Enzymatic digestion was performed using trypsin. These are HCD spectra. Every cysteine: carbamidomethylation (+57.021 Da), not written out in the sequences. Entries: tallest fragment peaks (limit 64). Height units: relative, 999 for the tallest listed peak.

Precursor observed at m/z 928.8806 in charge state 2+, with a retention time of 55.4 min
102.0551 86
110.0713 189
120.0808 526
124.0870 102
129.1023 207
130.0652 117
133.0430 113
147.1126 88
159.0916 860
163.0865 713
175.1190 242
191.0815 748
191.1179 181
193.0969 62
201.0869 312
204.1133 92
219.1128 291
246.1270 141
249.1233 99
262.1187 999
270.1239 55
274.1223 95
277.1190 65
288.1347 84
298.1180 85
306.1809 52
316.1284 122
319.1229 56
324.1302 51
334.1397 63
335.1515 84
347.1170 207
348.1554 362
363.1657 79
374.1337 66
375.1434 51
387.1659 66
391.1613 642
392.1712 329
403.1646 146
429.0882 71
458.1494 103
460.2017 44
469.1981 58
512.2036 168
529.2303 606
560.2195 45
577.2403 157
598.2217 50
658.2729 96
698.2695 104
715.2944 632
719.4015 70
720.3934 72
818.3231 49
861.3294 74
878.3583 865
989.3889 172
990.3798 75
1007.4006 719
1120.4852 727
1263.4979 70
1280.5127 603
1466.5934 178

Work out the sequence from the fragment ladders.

A precursor at m/z 928.8806 with charge 2+ means a neutral mass of 1855.747 Da.

Series: y; read from: C-terminus; start: water plus a proton (19.018):
y1 175.1190: +156.1012 = R
y2 335.1515: +160.0325 = C(+57.02)
y3 392.1712: +57.0197 = G
y4 529.2303: +137.0591 = H
y5 658.2729: +129.0426 = E
y6 715.2944: +57.0215 = G
y7 878.3583: +163.0639 = Y
y8 1007.4006: +129.0423 = E
y9 1120.4852: +113.0846 = L/I
y10 1280.5127: +160.0275 = C(+57.02)
y11 1466.5934: +186.0807 = W
Final y -> MH+: 390.16 = a gap, not read here

Here is the b series, read from the N-terminus and starting from a proton (1.007):
b1 191.0815: +190.0742 = F with the terminal +43.01
b2 262.1187: +71.0372 = A
b3 391.1613: +129.0426 = E
b4 577.2403: +186.0790 = W

Peptide: [Carbamyl]-FAEWCLEYGEHGCR | calculated mass: 1855.741 Da. The masses do not tell L from I, so that choice is not read from the ladders.

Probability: 0.99
Matched peaks: 102.0551 immonium E; 110.0713 immonium H; 120.0808 immonium F; 133.0430 immonium C(cam); 159.0916 immonium W; 163.0865 a_1; 175.1190 y_1; 191.0815 b_1; 201.0869 internal AE; 246.1270 internal CL-CO; 262.1187 b_2; 274.1223 internal CL; 288.1347 internal EW-CO; 298.1180 internal EW-H2O; 316.1284 internal EW; 319.1229 internal WC-CO; 324.1302 internal GEH; 335.1515 y_2; 347.1170 internal WC; 363.1657 a_3; 375.1434 y_3-NH3; 387.1659 internal AEW; 391.1613 b_3; 392.1712 y_3; 403.1646 internal CLE; 460.2017 internal WCL; 512.2036 y_4-NH3; 529.2303 y_4; 577.2403 b_4; 658.2729 y_5; 698.2695 y_6-NH3; 715.2944 y_6; 861.3294 y_7-NH3; 878.3583 y_7; 989.3889 y_8-H2O; 990.3798 y_8-NH3; 1007.4006 y_8; 1120.4852 y_9; 1263.4979 y_10-NH3; 1280.5127 y_10; 1466.5934 y_11